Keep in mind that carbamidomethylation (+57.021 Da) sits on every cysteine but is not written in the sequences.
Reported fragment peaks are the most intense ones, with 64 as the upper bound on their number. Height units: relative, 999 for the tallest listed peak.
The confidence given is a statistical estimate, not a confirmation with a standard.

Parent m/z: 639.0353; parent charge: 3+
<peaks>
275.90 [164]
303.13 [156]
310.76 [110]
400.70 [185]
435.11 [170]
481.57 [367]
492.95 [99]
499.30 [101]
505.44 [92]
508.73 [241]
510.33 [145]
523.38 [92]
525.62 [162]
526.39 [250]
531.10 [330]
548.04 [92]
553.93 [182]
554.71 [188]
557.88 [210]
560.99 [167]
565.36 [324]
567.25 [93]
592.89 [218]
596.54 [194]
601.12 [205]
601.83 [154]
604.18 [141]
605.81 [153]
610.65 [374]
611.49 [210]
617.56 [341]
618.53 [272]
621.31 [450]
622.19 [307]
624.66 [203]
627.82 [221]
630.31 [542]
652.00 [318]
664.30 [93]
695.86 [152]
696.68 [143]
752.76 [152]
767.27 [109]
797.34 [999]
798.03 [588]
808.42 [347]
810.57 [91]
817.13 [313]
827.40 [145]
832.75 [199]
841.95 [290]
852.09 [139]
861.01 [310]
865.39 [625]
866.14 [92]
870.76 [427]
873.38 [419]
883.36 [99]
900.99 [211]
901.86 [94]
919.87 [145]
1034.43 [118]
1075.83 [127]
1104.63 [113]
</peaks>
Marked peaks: 435.11: y3, 767.27: y6, 554.71: y10++, 752.76: y14++, 873.38: y16++, 808.42: b8, 865.39: b9, 481.57: b10++, 531.10: b11++, 797.34: b16++, 870.76: b17++, 510.33: b5-NH3, 610.65: b13++ or y11++
Ranked matches:
1. GLIKDPALGPVSANFLFR | secure
Elemental formula: C90H143N23O23 | Calculated mass: 1914.0727 Da | Error: +5.9 ppm | Share of listed intensity explained: 32% | Neutral mass: 1914.084 Da | Order not fixed by the main ion series: G1-L2, I3-K4, D5-L8, A13-F15

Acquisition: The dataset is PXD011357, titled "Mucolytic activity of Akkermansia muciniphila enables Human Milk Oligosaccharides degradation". Origin (species): Akkermansia muciniphila ATCC BAA-835. Sample details: strain: Muc T (ATCC BAA-835); material: cells; genotype: wild type; medium: basal medium with 0.5% purified mucin; time: 15 h. Proteolysis was carried out with trypsin. Fragmentation: CID; instrument: LTQ Orbitrap. Fragment m/z values are accurate only to about 0.5.